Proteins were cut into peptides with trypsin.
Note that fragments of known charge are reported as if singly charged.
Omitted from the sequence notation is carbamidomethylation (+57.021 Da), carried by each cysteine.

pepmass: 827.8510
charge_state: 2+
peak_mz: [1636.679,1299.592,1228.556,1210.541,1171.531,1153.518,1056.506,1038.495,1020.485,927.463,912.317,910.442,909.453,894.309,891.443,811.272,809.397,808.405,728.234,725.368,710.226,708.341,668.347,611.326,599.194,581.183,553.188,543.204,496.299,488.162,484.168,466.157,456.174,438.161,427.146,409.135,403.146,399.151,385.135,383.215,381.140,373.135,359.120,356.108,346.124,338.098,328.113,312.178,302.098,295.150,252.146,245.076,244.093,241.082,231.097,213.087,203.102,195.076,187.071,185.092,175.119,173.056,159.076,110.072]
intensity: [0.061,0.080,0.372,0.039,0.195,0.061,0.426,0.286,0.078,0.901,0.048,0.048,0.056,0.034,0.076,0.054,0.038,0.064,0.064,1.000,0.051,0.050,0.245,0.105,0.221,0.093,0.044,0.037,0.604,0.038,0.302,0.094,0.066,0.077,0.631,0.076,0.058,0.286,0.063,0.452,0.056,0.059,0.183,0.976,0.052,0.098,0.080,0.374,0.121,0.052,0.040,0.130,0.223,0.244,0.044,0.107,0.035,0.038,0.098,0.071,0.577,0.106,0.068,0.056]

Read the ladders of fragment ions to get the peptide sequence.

Precursor m/z 827.8510, charge 2+, neutral mass 1653.687 Da.

In the y series, reading runs from the C-terminus and begins at water plus a proton (19.018):
y1 175.119: +156.101 = R
y2 312.178: +137.059 = H
y3 383.215: +71.037 = A
y4 496.299: +113.084 = L/I
y5 611.326: +115.027 = D
y6 668.347: +57.021 = G
y7 725.368: +57.021 = G
y9 927.463: +202.095 = a gap that could be A + M, or T + T
y10 1056.506: +129.043 = E
y11 1171.531: +115.025 = D
y12 1228.556: +57.025 = G
y13 1299.592: +71.036 = A
Beyond the last y ion, up to the whole peptide (MH+): 355.10 = residues left unassigned

The b ladder begins at 1.007 (a proton) and is read from the N-terminus:
b(n) 241.082: +240.075 = residues left unassigned
b(n) 356.108: +115.026 = D
b(n) 427.146: +71.038 = A
b(n) 484.168: +57.022 = G
b(n) 599.194: +115.026 = D
b(n) 728.234: +129.040 = E

Reading, N- to C-terminus: <240.075>DAGDE<202.095>GGDLAHR (unresolved stretches are given as masses). Mass does not tell L from I, so L stands for either.

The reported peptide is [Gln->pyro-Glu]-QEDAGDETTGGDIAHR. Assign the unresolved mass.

[Gln->pyro-Glu]-QE weighs 240.075, for the gap of 240.075.
TT weighs 202.095, for the gap of 202.095.
The peptide's calculated mass is 1653.687 Da.

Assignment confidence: 0.99
Peak annotations:
* 725.368 = y7
* 356.108 = b3
* 927.463 = y9
* 427.146 = b4
* 496.299 = y4
* 175.119 = y1
* 383.215 = y3
* 1056.506 = y10
* 312.178 = y2
* 1228.556 = y12
* 484.168 = b5
* 399.151 = a4
* 1038.495 = y10-H2O
* 668.347 = y6
* 241.082 = b2
* 244.093 = int(DAG)
* 599.194 = b6
* 1171.531 = y11
* 359.120 = int(DAGD)
* 245.076 = int(ED)
* 302.098 = int(GDE)
* 213.087 = a2
* 173.056 = int(GD)
* 611.326 = y5
* 187.071 = int(DA)
* 338.098 = b3-H2O
* 466.157 = b5-H2O
* 581.183 = b6-H2O
* 328.113 = a3
* 1299.592 = y13
* 409.135 = b4-H2O
* 185.092 = int(TT-H2O)
* 159.076 = int(TG)
* 456.174 = a5
* 728.234 = b7
* 808.405 = y8-H2O
* 1153.518 = y11-H2O
* 373.135 = int(EDAG)
* 403.146 = int(GDET)
* 909.453 = y9-H2O
* 110.072 = imm(H)
* 811.272 = b8-H2O
* 346.124 = int(DET)
* 295.150 = y2-NH3
* 710.226 = b7-H2O
* 708.341 = y7-NH3
* 910.442 = y9-NH3
* 912.317 = b9-H2O
* 231.097 = int(ET)
* 1210.541 = y12-H2O
* 809.397 = y8-NH3
* 203.102 = int(TT)